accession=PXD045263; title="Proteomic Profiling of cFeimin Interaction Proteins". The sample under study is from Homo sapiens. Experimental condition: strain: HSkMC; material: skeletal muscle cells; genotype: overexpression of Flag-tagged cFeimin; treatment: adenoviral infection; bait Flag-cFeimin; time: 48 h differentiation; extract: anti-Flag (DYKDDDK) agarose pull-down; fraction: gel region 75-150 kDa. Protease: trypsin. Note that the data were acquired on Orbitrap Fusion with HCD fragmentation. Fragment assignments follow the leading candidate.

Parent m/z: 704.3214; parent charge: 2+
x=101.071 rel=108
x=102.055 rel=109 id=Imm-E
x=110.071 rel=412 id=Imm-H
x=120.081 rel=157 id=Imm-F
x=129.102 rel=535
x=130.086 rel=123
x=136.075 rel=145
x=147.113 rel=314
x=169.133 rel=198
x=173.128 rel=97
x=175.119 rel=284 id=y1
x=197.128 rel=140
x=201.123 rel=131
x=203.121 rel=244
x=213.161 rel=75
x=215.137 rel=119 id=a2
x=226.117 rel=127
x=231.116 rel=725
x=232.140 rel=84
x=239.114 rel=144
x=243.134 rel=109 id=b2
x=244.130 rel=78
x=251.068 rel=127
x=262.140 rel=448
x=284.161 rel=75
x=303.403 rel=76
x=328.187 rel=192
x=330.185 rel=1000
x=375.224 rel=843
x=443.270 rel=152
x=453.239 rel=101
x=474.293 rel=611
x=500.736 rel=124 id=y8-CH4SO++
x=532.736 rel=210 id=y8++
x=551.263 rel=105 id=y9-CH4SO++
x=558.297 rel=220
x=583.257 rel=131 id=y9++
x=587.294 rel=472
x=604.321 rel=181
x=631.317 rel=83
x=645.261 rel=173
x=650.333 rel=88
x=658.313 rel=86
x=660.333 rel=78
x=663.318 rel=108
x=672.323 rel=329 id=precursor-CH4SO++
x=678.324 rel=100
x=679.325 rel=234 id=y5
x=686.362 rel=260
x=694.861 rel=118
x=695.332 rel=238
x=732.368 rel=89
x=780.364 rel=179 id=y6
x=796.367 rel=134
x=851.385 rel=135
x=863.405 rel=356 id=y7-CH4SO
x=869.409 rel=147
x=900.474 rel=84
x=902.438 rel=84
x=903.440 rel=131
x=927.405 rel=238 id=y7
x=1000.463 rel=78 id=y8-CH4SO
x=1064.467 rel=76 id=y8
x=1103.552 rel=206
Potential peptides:
#1 LETHM[Oxidation]TPEMFR, 0.75